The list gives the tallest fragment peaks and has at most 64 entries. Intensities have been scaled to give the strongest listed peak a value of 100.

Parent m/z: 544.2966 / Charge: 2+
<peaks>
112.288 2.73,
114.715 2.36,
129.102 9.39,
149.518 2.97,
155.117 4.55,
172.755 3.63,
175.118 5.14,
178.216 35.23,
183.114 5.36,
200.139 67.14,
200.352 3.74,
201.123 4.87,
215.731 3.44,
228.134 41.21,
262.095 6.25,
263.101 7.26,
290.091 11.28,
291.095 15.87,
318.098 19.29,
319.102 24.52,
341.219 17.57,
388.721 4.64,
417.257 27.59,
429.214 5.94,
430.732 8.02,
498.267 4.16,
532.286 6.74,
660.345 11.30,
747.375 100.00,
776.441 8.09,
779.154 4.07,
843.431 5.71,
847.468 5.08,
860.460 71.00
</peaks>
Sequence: NLISQDK[GG]R (0.99)
Mods: a diglycine remnant of ubiquitin on K7 | Theoretical neutral mass: 1086.5782 Da | Precursor error: +0.4 ppm | Intensity explained: 67% | Bonds covered: 6 of 7 | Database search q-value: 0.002 | Protein: E3 ubiquitin-protein ligase RNF213 (RNF213, Q63HN8) | Order not shown by the fragments: N1-L2
Peak identities:
m/z 175.12: y1
m/z 183.11: int IS-H2O
m/z 200.14: a2
m/z 201.12: int IS
m/z 228.13: b2
m/z 341.22: b3
m/z 417.26: y2
m/z 430.73: y6²⁺
m/z 532.29: y3
m/z 660.35: y4
m/z 747.38: y5
m/z 843.43: y6-NH3
m/z 860.46: y6

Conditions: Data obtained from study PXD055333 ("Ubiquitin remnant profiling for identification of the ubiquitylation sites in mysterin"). Biological source: Homo sapiens. Sample details: strain: HEK293T; material: cells; genotype: mysterin RZ finger mutant (H4509A) overexpression; extract: K-ε-GG ubiquitin remnant peptide enrichment. Enzyme used for proteolysis: trypsin. Spectra were acquired by HCD fragmentation; the instrument was Orbitrap Fusion Lumos.